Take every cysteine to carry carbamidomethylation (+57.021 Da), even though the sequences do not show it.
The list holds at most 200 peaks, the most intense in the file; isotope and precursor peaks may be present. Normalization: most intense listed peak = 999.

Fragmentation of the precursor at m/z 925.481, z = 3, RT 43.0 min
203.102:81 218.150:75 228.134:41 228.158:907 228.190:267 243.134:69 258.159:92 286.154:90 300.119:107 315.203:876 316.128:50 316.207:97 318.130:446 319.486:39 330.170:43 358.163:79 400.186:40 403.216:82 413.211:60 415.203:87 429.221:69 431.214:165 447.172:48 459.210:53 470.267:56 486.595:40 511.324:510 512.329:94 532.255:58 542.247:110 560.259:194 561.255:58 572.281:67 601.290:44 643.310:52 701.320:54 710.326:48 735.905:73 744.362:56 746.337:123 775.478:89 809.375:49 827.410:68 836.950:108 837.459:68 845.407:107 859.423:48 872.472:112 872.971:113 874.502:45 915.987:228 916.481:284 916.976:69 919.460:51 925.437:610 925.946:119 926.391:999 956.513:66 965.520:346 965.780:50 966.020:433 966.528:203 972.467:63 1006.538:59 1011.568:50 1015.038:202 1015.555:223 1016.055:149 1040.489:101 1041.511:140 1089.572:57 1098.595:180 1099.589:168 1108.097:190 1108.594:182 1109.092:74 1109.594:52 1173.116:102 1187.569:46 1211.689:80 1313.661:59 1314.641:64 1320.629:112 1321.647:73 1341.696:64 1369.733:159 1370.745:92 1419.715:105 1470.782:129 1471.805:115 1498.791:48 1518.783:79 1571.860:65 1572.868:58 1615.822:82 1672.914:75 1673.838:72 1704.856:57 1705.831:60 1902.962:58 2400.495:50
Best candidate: TTDLEWVVSATTTGTISHTYVPVPAK (99%)
Formula: C125H196N30O41; Bonds covered: 20 of 25; Protein's organism: Equus caballus
Fragment ions: 315.203: y3, 511.324: y5, 318.130: b3, 966.020: y19^2+ iso1, 965.520: y19^2+, 916.481: y18^2+ iso1, 915.987: y18^2+, 966.528: y19^2+ iso2, 1015.038: y20^2+, 560.259: b5, 1108.097: y21^2+, 1108.594: y21^2+ iso1, 1098.595: y10, 1099.589: y10 iso1, 431.214: b4, 1369.733: y13, 1470.782: y14, 746.337: b6, 872.971: y17^2+ iso1, 872.472: y17^2+, 542.247: b5-H2O, 836.950: y16^2+, 300.119: b3-H2O, 845.407: b7, 316.207: y3 iso1, 512.329: y5 iso1, 1370.745: y13 iso1, 258.159: internal WV-CO, 286.154: internal WV, 203.102: b2, 1211.689: y11, 358.163: internal DLE, 218.150: y2, 1672.914: y16, 1109.092: y21^2+ iso2, 735.905: y14^2+, 916.976: y18^2+ iso2, 243.134: internal LE, 827.410: b7-H2O, 837.459: y16^2+ iso1, 956.513: y19-H2O^2+, 1571.860: y15, 1314.641: b25^2+, 413.211: b4-H2O, 1006.538: y20-NH3^2+, 1572.868: y15 iso1, 459.210: internal TDLE, 1109.594: y21^2+ iso3, 919.460: p-H2O^3+, 1011.568: y9, 316.128: internal EW, 874.502: y8

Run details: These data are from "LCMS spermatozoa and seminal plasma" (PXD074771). Organism(s): Equus caballus. Paired proteomic comparison of seminal plasma and spermatozoa fractions obtained from the same ejaculates of adult stallions. The aim is to compare abundance-based functional specialization between the two semen compartments. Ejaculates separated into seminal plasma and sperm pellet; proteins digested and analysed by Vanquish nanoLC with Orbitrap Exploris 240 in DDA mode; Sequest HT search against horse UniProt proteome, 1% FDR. Recorded for this sample: material: spermatozoa (semen pellet). Digestion protease: trypsin. MS/MS fragmentation: HCD.